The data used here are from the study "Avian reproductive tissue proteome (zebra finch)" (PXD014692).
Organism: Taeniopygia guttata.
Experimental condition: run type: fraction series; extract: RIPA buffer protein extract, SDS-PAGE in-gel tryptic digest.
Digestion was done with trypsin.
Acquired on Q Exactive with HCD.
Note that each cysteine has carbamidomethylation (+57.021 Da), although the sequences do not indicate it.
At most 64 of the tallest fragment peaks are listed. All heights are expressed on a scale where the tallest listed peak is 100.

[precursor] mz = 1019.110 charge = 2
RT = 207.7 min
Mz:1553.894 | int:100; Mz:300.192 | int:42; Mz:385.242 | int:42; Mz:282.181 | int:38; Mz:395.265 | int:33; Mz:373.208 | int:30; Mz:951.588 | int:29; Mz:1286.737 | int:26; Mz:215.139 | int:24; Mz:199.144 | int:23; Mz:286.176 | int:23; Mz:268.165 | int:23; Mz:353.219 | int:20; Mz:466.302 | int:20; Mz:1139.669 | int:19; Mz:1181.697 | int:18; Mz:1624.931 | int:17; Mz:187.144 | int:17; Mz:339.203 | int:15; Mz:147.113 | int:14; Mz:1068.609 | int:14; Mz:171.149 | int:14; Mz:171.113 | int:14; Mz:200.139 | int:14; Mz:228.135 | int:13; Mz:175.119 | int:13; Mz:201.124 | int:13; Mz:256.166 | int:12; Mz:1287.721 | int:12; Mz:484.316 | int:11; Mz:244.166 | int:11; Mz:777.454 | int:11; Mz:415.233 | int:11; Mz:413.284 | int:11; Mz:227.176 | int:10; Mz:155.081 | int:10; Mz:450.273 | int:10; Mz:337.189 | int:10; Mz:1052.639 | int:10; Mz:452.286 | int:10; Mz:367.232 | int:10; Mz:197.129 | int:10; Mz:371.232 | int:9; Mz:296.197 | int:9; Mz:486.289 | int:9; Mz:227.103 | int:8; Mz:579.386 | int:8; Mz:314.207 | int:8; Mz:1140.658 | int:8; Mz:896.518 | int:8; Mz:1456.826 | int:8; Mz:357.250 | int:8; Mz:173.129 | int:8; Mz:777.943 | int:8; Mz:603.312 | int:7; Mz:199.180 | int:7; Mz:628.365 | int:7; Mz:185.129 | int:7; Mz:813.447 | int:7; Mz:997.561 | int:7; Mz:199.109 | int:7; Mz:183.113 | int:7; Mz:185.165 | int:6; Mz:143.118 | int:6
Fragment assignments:
147.11  y1 +K
373.21  y3 +PE
486.29  y4 +L
628.37  y6 +AA
951.59  y9 +PLL
1052.64  y10 +T
1139.67  y11 +S
1286.74  y12 +F
1456.83  y14 +GL
1553.89  y15 +P
777.45  y15²⁺
1624.93  y16 +A
199.14  b2 +VV
300.19  b3 +T
484.32  b5 +IA
282.18  b3-H2O
395.27  b4-H2O
466.30  b5-H2O
1068.61  b11-H2O
171.15  a2
143.12  internal GL-CO
155.08  internal PG
171.11  internal GL
173.13  internal VT-CO
183.11  internal VT-H2O
185.13  internal IA
187.14  internal TI-CO
197.13  internal TI-H2O
199.11  internal TP
199.18  internal LL-CO
201.12  internal VT
215.14  internal TI
227.10  internal PE
227.18  internal LL
256.17  internal LAA
268.17  internal PGL
286.18  internal TIA
296.20  internal VTI-H2O
314.21  internal VTI
339.20  internal IAPG
353.22  internal AALP
385.24  internal VTIA
415.23  internal PGLF
579.39  internal PLLAAL
603.31  internal PGLFST
Ranked matches:
#1 VVTIAPGLFSTPLLAALPEK (strong)
Molecular formula: C97H161N21O26
Monoisotopic mass: 2036.1922 Da
Bonds covered: 13 of 19
Organism: Taeniopygia guttata
Precursor neutral mass: 2036.205 Da